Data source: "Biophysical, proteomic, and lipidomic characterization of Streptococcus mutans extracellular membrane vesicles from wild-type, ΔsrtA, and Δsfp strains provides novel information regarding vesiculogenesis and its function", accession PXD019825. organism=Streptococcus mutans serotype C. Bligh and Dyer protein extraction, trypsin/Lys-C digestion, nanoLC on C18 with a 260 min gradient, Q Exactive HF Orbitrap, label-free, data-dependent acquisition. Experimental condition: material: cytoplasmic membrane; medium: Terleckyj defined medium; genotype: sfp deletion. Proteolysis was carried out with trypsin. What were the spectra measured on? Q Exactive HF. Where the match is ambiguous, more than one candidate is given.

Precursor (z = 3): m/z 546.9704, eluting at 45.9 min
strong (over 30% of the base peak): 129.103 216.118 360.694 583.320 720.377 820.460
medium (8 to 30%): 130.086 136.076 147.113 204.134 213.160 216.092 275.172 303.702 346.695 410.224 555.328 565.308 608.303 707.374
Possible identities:
- RVEPTHVLVAFDAGK (prob. 0.99)
Formula: C74H119N21O21; Monoisotopic mass: 1637.8889 Da; Error: +0.3 ppm; Matched intensity: 72%; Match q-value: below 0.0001; Source protein: DNA polymerase I (polA, A0AAX1K1A8); Species: Streptococcus mutans; Observed mass: 1637.889 Da; Order taken from the database: R1-T5, A10-D12
Peak annotations: b5 583.32, b6²⁺ 360.69, y8 820.46, b6 720.38, y1-H2O 129.10, b7²⁺ 410.22, y3 275.17, y7 707.37, b5-H2O 565.31, y6 608.30, y2 204.13, y1-NH3 130.09, internal VL 213.16, a5 555.33, y1 147.11